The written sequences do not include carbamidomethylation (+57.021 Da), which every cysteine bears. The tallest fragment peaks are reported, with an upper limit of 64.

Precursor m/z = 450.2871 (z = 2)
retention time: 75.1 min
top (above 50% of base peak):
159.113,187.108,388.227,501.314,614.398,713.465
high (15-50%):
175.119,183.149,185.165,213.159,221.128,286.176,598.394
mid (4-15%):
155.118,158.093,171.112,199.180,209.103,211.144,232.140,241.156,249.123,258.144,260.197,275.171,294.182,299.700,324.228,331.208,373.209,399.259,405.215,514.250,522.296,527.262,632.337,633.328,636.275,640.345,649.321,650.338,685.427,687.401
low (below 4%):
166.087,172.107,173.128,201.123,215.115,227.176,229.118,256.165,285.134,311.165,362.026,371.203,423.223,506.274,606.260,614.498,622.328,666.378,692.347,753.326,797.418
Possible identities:
  SVVIIGVGR [secure]
Modified residues: none
Calculated mass: 898.5600 Da
Matched intensity: 70%
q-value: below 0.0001
Protein match: RCK C-terminal domain-containing protein (aq_414, O66730)
Measured neutral mass: 898.560 Da
Assignments: 158.093: y1-NH3 | 159.113: a2 | 171.112: IG internal | 175.119: y1 | 185.165: VI-CO internal | 187.108: b2 | 199.180: II-CO internal | 213.159: VI internal | 215.115: y2-NH3 | 227.176: II internal | 232.140: y2 | 286.176: b3 | 331.208: y3 | 371.203: y4-NH3 | 388.227: y4 | 399.259: b4 | 501.314: y5 | 614.398: y6 | 713.465: y7

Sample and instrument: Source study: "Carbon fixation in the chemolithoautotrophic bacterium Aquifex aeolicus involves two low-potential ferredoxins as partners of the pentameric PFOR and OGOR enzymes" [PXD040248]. The sample material stems from Aquifex aeolicus. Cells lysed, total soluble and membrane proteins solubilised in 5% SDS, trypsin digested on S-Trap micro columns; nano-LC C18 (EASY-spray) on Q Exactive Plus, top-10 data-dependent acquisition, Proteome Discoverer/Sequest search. The enzyme used for digestion was trypsin. Fragmentation: HCD.